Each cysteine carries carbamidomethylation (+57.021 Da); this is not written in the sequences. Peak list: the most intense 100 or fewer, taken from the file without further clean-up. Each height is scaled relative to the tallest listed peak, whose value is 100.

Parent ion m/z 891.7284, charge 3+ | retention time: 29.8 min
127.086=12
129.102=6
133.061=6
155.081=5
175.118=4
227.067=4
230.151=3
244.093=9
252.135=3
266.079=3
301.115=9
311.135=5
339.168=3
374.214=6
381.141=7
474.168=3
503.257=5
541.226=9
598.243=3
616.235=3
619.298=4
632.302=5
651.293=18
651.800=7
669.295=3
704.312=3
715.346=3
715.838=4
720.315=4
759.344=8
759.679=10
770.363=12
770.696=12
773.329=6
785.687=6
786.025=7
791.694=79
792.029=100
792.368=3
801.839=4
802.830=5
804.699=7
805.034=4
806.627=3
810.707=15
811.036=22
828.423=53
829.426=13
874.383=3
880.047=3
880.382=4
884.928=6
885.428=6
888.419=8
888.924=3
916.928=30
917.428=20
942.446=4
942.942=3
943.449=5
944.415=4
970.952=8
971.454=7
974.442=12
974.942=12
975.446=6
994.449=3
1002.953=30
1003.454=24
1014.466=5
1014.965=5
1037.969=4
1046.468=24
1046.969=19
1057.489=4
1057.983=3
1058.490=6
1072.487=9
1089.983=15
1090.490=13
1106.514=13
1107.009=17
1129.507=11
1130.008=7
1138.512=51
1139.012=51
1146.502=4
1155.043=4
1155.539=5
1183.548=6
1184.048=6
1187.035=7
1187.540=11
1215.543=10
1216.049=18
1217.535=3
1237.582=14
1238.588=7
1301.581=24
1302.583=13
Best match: DQGPPSSGN[+0.9840]GGSTTKPM[+15.9949]NDPVEEAQR (confident)
Modifications: deamidation on N9 and oxidation on M17; Bond coverage: 18 of 25; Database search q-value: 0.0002; Protein match: Transmembrane protein (KIW84_034511, A0A9D5B194); Position in protein: 145-170; Order taken from the database: D1-Q2, G11-T14, P16-M17, P20-V21, A24-Q25
Labelled peaks:
| m/z | ion |
|---|---|
| 175.118 | y(1) |
| 374.214 | y(3) |
| 503.257 | y(4) |
| 252.135 | y(4)++ |
| 632.302 | y(5) |
| 828.423 | y(7) |
| 943.449 | y(8) |
| 1057.489 | y(9) |
| 1301.581 | y(11) |
| 651.293 | y(11)++ |
| 715.346 | y(12)++ |
| 888.419 | y(16)++ |
| 916.928 | y(17)++ |
| 974.442 | y(18)++ |
| 1002.953 | y(19)++ |
| 1046.468 | y(20)++ |
| 1089.983 | y(21)++ |
| 1138.512 | y(22)++ |
| 1187.035 | y(23)++ |
| 791.694 | y(23)+++ |
| 1215.543 | y(24)++ |
| 244.093 | b(2) |
| 301.115 | b(3) |
| 669.295 | b(7) |
| 1237.582 | y(11)-CH4SO |
| 619.298 | y(11)-CH4SO++ |
| 884.928 | y(17)-CH4SO++ |
| 942.446 | y(18)-CH4SO++ |
| 970.952 | y(19)-CH4SO++ |
| 1014.466 | y(20)-CH4SO++ |
| 1057.983 | y(21)-CH4SO++ |
| 1106.514 | y(22)-CH4SO++ |
| 1129.507 | y(22)-H2O++ |
| 1155.043 | y(23)-CH4SO++ |
| 1183.548 | y(24)-CH4SO++ |
| 227.067 | b(2)-NH3 |
| 381.141 | b(4)-NH3 |
| 127.086 | internal-GP-CO |
| 155.081 | internal-GP |
| 230.151 | internal-TK |
| 339.168 | internal-GPPS |
| 474.168 | internal-PM[+15.9949]ND |
| 541.226 | internal-PPSSGN[+0.9840] |
| 651.800 | y(11)++ iso1 |
| 792.029 | y(23)+++ iso1 |
| 792.368 | y(23)+++ iso2 |
| 829.426 | y(7) iso1 |
| 885.428 | y(17)-CH4SO++ iso1 |
| 888.924 | y(16)++ iso1 |
| 917.428 | y(17)++ iso1 |
| 942.942 | y(18)-CH4SO++ iso1 |
| 971.454 | y(19)-CH4SO++ iso1 |
| 974.942 | y(18)++ iso1 |
| 975.446 | y(18)++ iso2 |
| 1003.454 | y(19)++ iso1 |
| 1014.965 | y(20)-CH4SO++ iso1 |
| 1046.969 | y(20)++ iso1 |
| 1058.490 | y(21)-CH4SO++ iso1 |
| 1090.490 | y(21)++ iso1 |
| 1107.009 | y(22)-CH4SO++ iso1 |
| 1130.008 | y(22)-H2O++ iso1 |
| 1139.012 | y(22)++ iso1 |
| 1155.539 | y(23)-CH4SO++ iso1 |
| 1184.048 | y(24)-CH4SO++ iso1 |
| 1187.540 | y(23)++ iso1 |
| 1216.049 | y(24)++ iso1 |
| 1238.588 | y(11)-CH4SO iso1 |
| 1302.583 | y(11) iso1 |

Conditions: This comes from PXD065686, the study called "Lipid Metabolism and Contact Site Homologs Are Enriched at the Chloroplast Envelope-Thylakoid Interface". The sample was taken from Lathyrus oleraceus. Sample conditions: material: chloroplast membrane fraction; extract: sucrose gradient membrane fraction, in-gel tryptic digest. Proteins were subjected to digestion with trypsin. Mass spectrometer: Orbitrap Eclipse.